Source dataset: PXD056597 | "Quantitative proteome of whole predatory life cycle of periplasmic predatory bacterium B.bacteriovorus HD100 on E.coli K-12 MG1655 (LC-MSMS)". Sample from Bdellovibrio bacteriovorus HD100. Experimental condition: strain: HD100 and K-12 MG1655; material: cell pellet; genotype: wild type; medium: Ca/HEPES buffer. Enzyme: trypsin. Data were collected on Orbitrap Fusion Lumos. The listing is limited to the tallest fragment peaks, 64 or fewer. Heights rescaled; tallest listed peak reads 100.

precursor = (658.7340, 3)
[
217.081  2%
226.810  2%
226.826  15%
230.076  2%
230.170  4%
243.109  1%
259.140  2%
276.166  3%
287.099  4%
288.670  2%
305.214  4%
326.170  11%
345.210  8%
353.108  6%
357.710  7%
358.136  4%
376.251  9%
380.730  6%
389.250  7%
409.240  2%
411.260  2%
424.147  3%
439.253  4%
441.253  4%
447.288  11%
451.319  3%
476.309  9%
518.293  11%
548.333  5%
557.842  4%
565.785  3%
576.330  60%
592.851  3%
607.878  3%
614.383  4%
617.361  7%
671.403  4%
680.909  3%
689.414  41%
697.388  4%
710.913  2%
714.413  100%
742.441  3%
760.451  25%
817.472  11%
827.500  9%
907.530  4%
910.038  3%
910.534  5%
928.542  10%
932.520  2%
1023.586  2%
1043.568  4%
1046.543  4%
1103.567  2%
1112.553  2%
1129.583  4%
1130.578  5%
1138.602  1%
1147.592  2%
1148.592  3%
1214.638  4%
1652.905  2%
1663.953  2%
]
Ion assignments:
- y1 +K(tmtpro), 451.319
- y2 +Y, 614.383
- y5 +YVF, 1023.586
- y6 +D, 1138.602
- b3++ +(tmtpro)-K(tmtpro)VD, 476.309
- b4++ +Y, 557.842
- b6++ +VF, 680.909
- cleaved tag, 305.214
Peptide call: (tmtpro)-K(tmtpro)VDYVFYK(tmtpro) (90%)
PTMs: a TMTpro tag on the N-terminus, a TMTpro tag on K1 and a TMTpro tag on K8
Error: -0.3 ppm
Explained intensity: 6%
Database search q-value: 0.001
Species: Bdellovibrio bacteriovorus
Further peaks fit a co-eluting peptide: (tmtpro)-AAELAGNDTIPVEITR (3+), giving y2 276.166, y3 389.250, b2 447.288, y4 518.293, b3 576.330, y5 617.361, b4 689.414, y6 714.413, b5 760.451, b6 817.472, y7 827.500, y8 928.542, y9 1043.568, b8 1046.543, b9 1147.592, y11 1214.638